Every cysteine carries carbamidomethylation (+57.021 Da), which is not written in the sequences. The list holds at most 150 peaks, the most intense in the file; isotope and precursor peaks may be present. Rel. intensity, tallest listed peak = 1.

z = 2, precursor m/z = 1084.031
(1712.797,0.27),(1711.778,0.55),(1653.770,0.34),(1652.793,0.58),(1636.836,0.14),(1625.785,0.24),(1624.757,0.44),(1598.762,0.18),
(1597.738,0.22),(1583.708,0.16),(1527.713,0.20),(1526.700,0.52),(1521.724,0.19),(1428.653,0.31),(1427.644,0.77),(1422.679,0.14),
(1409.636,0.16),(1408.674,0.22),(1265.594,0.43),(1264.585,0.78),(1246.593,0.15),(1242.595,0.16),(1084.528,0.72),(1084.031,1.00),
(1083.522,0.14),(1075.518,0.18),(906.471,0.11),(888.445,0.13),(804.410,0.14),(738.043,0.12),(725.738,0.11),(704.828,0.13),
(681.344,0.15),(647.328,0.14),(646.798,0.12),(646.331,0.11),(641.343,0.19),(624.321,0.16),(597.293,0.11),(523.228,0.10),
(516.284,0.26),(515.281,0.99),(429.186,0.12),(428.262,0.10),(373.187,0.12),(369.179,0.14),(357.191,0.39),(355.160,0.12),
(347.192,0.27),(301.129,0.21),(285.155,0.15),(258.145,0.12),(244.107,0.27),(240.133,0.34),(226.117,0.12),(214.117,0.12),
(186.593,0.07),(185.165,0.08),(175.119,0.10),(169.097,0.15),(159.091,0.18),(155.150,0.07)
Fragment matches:
- y3, 347.192
- y5, 515.281
- y6, 646.331
- y8, 888.445
- y11, 1264.585
- y12, 1427.644
- y13, 1526.700
- y14, 1597.738
- y15, 1711.778
- b2, 244.107
- b3, 357.191
- b6, 641.343
- b12, 1408.674
- b13, 1521.724
- b14, 1652.793
- y2-H2O, 258.145
- y11-H2O, 1246.593
- y12-H2O, 1409.636
- b6-NH3, 624.321
- p-NH3^2+, 1075.518
- p^2+, 1084.031
- internal PA, 169.097
- internal VN, 214.117
- internal PQ, 226.117
- internal PAA, 240.133
- internal VNA, 285.155
- W immonium, 159.091
- y5 iso1, 516.284
- p^2+ iso1, 1084.528
- y11 iso1, 1265.594
- y12 iso1, 1428.653
- y13 iso1, 1527.713
First choice: WGLVNAVYPQEELMPAAEK and a sodium ion in place of a proton (+21.982 Da), position not fixed by the fragments
Confidence in the match: probable, 90%
Organism: Pseudoramibacter alactolyticus | Observed mass: 2166.047 Da

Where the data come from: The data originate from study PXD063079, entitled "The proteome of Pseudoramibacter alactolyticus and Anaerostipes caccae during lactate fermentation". Species in the dataset: Anaerostipes caccae and Pseudoramibacter alactolyticus. Experimental condition: material: cells; time: mid-exponential phase. Cleavage enzyme: trypsin. MS instrument: Q Exactive | fragmentation: HCD.